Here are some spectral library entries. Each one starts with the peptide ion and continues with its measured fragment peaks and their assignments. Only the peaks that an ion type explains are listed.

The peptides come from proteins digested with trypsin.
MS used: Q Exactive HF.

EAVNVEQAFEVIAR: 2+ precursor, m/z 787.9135
	120.0813;32 = Imm-F
	173.0925;38 = a2
	175.1181;29 = y1
	186.1236;46 = internal-VN-CO
	201.0871;78 = b2
	214.1188;63 = internal-VN
	246.1573;28 = y2
	300.1534;20 = b3
	414.2002;26 = b4
	458.3069;55 = y4
	587.3491;22 = y5
	734.4258;25 = y6
	805.4568;45 = y7
	933.5146;46 = y8
	1062.5598;100 = y9
	1161.6265;40 = y10
	1275.6655;39 = y11
Match confidence: confident

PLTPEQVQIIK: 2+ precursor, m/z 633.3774
	129.1022;51 = y1-H2O
	130.0866;16 = y1-NH3
	147.1129;14 = y1
	183.1493;100 = a2
	197.1276;10 = internal-LT-H2O
	199.1074;8 = internal-TP
	211.1441;76 = b2
	215.1394;17 = internal-LT
	227.1039;9 = internal-PE
	228.1350;13 = internal-QV
	260.1989;7 = y2
	312.1936;25 = b3
	355.1612;37 = internal-PEQ
	373.2793;8 = y3
	454.2317;15 = internal-PEQV
	501.3405;7 = y4
	528.3132;11 = y9++
	582.2902;22 = internal-PEQVQ
	600.4066;6 = y5
	695.3725;17 = internal-PEQVQI
	857.5003;9 = y7
	875.4699;6 = b8-H2O
	954.5583;24 = y8
	1055.6130;11 = y9
Match confidence: confident